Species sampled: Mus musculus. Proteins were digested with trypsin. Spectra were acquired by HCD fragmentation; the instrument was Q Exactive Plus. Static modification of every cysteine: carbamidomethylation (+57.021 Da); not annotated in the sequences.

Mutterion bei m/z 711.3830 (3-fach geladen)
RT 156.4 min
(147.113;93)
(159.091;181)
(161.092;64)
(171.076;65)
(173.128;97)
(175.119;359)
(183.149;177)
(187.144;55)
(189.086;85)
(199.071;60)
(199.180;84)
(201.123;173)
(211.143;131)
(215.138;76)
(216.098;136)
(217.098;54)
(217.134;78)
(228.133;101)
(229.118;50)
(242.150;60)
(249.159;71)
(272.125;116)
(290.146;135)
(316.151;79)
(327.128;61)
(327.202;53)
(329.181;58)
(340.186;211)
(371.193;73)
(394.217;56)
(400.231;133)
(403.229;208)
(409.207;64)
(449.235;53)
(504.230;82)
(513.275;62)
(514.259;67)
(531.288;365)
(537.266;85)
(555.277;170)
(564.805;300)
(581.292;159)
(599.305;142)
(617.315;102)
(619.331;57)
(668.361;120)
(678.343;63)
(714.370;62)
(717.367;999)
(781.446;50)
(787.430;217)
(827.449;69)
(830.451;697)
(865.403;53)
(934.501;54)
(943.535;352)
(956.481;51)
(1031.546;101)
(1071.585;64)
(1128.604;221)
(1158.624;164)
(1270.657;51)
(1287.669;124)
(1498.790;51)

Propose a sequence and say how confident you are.
INVVAAMFSAPPFPAAVSSQK
Estimated probability: 0.90

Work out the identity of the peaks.
717.367 -> y14^2+ | 564.805 -> y11^2+ | 1128.604 -> y11 | 787.430 -> y8 | 228.133 -> b2 | 1031.546 -> y10 | 147.113 -> y1 | 242.150 -> internal-VAA | 329.181 -> internal-AAVS | 394.217 -> y8^2+ | 934.501 -> y9 | 449.235 -> y4 | 327.202 -> b3

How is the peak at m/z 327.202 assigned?
The peak at m/z 327.202 is b3: the first 3 residues (INV), charge 1+.

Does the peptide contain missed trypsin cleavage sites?
None were missed.